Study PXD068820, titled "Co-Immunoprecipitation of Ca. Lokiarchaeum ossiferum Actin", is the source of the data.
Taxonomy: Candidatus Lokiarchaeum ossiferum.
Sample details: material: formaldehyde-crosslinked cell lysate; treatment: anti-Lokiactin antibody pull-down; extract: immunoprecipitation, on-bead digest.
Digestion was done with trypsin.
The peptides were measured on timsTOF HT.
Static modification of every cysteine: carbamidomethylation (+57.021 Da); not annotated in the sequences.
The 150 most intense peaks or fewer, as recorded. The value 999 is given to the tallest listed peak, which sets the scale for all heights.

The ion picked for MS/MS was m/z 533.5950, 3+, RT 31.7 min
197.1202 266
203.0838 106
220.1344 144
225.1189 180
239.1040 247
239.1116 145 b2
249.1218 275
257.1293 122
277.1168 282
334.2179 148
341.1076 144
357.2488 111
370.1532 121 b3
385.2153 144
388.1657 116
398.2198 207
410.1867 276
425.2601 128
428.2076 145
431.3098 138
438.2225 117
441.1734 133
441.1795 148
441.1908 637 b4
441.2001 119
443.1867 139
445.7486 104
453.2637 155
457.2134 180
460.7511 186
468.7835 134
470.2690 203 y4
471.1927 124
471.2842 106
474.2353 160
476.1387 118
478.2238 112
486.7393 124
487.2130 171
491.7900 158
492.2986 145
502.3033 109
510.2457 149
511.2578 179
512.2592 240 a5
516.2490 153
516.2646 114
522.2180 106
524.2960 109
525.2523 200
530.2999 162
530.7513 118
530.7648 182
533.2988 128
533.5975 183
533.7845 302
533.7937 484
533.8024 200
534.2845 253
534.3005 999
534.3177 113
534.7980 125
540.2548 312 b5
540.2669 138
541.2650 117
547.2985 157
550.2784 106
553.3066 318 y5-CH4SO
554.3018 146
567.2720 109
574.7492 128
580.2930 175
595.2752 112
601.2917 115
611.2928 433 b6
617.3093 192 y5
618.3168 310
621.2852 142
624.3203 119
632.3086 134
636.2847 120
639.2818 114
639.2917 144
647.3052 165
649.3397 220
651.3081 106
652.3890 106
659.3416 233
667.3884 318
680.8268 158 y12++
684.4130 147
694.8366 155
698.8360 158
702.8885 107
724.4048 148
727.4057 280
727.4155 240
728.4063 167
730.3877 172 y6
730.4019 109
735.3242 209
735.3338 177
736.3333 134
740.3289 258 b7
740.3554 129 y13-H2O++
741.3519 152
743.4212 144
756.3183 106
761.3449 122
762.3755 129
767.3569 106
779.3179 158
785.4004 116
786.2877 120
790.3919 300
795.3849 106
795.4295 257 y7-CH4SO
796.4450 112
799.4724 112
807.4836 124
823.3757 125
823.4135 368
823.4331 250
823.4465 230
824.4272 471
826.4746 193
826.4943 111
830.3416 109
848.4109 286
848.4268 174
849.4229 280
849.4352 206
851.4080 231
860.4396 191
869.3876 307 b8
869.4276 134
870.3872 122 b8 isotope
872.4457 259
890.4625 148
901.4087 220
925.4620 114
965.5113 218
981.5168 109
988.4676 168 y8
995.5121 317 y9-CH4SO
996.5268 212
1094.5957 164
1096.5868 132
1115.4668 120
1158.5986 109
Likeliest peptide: THMAVAEELM(ox)HSVK
Confidence in the match: near certain
PTMs: oxidation on M10
Formula: C67H111N19O22S2
Theoretical neutral mass: 1597.7592 Da
Precursor error: +2.5 ppm
Matched intensity: 16%
Backbone bonds with an ion: 9 of 13
Protein: Uncharacterized protein (NEF87_004051, A0ABY6HWK5)
Neutral mass: 1597.763 Da
Residues the ladder does not order: T1-H2, H11-K14